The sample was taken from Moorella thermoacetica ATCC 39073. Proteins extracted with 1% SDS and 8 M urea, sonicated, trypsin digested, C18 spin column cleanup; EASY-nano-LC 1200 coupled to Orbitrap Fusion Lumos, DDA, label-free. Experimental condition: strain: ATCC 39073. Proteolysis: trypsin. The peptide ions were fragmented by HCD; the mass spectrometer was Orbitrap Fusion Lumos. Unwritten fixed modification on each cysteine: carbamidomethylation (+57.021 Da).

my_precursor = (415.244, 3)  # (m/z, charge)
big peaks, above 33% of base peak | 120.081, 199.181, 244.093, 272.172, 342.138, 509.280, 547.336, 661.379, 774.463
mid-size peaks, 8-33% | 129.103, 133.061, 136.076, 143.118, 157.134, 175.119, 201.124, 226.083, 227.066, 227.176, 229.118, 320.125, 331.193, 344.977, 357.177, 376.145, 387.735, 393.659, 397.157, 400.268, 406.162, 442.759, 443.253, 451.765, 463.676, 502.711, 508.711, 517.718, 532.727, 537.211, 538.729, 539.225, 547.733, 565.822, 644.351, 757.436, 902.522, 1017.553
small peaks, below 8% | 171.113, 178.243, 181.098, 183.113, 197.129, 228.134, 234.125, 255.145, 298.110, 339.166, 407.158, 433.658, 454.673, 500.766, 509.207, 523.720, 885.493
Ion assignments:
* 120.081 = immonium F
* 175.119 = y1
* 199.181 = a2
* 201.124 = LD-CO internal
* 227.176 = b2
* 228.134 = LN internal
* 229.118 = LD internal
* 244.093 = DQ internal
* 255.145 = y2-NH3
* 272.172 = y2
* 331.193 = y5++
* 357.177 = LDQ internal
* 387.735 = y6++
* 400.268 = y3
* 443.253 = y7-NH3++
* 451.765 = y7++
* 500.766 = y8-NH3++
* 509.280 = y8++
* 547.336 = y4
* 565.822 = y9++
* 644.351 = y5-NH3
* 661.379 = y5
* 757.436 = y6-NH3
* 774.463 = y6
* 885.493 = y7-NH3
* 902.522 = y7
* 1017.553 = y8
Peptide candidates:
1. LLDQLNFKPR - 99%
Modified residues: none | Matched intensity: 63% | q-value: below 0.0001 | Measured neutral mass: 1242.710 Da